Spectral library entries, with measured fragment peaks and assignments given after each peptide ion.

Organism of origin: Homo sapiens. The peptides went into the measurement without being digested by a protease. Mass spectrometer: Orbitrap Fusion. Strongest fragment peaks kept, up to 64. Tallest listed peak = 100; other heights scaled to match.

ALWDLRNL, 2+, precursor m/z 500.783
816.436 100 <y(6)> / 1000.558 57 <parent> / 630.357 32 <y(5)> / 515.331 28 <y(4)> / 157.134 24 <a(2)> /
86.094 23 <immonium L/I> / 159.092 20 <immonium W> / 799.409 13 <y(6)-NH3> / 185.129 12 <b(2)> / 402.247 10 <y(3)> /
170.060 5 / 982.545 4 / 755.420 3 <b(6)> / 929.528 3 <y(7)> / 385.220 3 <y(3)-NH3> /
302.114 2 <internal WD> / 253.166 2 / 517.274 2 / 869.462 2 <b(7)> / 870.454 2 /
371.208 2 <b(3)> / 229.119 2 <y(2)-NH3> / 132.081 2 / 201.124 2 / 173.478 2 /
120.081 2 / 703.353 2 / 285.088 2 / 456.169 2 / 368.193 2 /
246.144 2 <y(2)> / 686.328 2 / 771.419 1 / 486.232 1 <b(4)> / 477.781 1 /
173.488 1 / 130.065 1 / 478.272 1 / 288.204 1 / 132.102 1 <y(1)>
ID confidence: very high

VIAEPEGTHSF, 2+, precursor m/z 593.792
1186.575 100 <parent> / 774.342 40 <y(7)> / 974.421 38 <y(9)> / 185.165 17 <a(2)> / 355.070 14 /
213.160 13 <b(2)> / 86.095 7 <immonium L/I> / 413.240 5 <b(4)> / 285.010 5 / 903.383 5 <y(8)> /
284.197 5 <b(3)> / 390.178 4 <y(3)> / 110.071 3 <immonium H> / 299.062 3 / 239.095 3 /
522.232 2 <internal PEGTH> / 548.248 2 <y(5)> / 885.373 2 <y(8)-H2O> / 1087.504 2 <y(10)> / 201.087 2 <internal AE> /
956.408 2 <y(9)-H2O> / 756.330 2 <y(7)-H2O> / 373.080 2 / 372.167 1 <y(3)-H2O> / 584.781 1 <parent-H2O++> /
385.245 1 <a(4)> / 227.103 1 <internal EP> / 173.480 1 / 494.235 1 / 722.311 1 /
677.291 1 <y(6)> / 738.322 1 / 487.715 1 <y(9)++> / 809.345 1 / 591.254 1 /
91.057 1 / 185.128 1 <internal IA>
ID confidence: very high

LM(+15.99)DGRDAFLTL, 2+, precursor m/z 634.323
1267.636 100 <parent> / 1035.492 22 <b(9)> / 922.408 16 <b(8)> / 1136.542 16 <b(10)> / 1007.506 12 /
233.150 8 <y(2)> / 1249.625 7 / 894.415 6 <a(8)> / 858.410 5 <b(8)-CH4SO> / 943.499 5 /
830.415 5 / 1118.527 4 <b(10)-H2O> / 971.494 4 <b(9)-CH4SO> / 775.341 3 <b(7)> / 180.102 3 /
120.081 2 <immonium F> / 640.305 2 <b(6)-CH4SO> / 1108.546 2 <a(10)> / 132.102 2 <y(1)> / 215.139 2 <y(2)-H2O> /
187.144 1 / 809.323 1 / 711.343 1 <b(7)-CH4SO> / 1203.633 1 / 1231.616 1 /
519.268 1 / 704.303 1 <b(6)>
ID confidence: very high

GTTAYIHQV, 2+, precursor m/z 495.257
953.485 100 / 831.436 45 <y(7)> / 659.351 45 <y(5)> / 971.496 30 / 730.388 28 <y(6)> /
110.071 25 <immonium H> / 383.204 25 <y(3)> / 989.514 23 / 813.425 16 <y(7)-H2O> / 242.114 15 <b(3)-H2O> /
136.075 12 <immonium Y> / 695.326 10 / 131.081 10 <a(2)> / 414.214 9 <internal YIH> / 145.097 9 <internal TA-CO> /
228.135 8 <y(2)-H2O> / 266.125 8 <internal HQ> / 159.076 8 <b(2)> / 313.151 8 <b(4)-H2O> / 224.103 8 /
927.469 7 / 173.092 7 <internal TA> / 84.044 7 <immonium Q-NH3> / 113.071 7 / 229.118 7 <y(2)-NH3> /
251.150 6 <internal IH> / 86.096 6 <immonium L/I> / 246.145 6 <y(2)> / 331.161 6 <b(4)> / 201.134 6 /
141.066 5 <b(2)-H2O> / 936.459 5 / 86.060 4 / 896.461 4 / 642.326 4 <y(5)-NH3> /
542.273 4 <internal YIHQ> / 155.093 4 / 485.251 4 <internal AYIH> / 879.439 3 / 613.310 3 /
249.098 3 / 379.209 3 <internal IHQ> / 714.358 3 / 479.262 3 <y(4)-NH3> / 295.140 3 /
836.408 3 / 267.145 3 / 336.156 3 <internal TAY> / 118.086 3 <y(1)> / 183.113 3 /
708.347 3 / 476.214 3 <b(5)-H2O> / 589.299 2 <b(6)-H2O> / 872.440 2 / 196.108 2 /
84.081 2 / 155.081 2 <internal TA-H2O> / 817.441 2 / 166.061 2 / 586.301 2 /
607.308 2 <b(6)> / 127.087 2 / 129.102 2 / 571.288 2
ID confidence: very high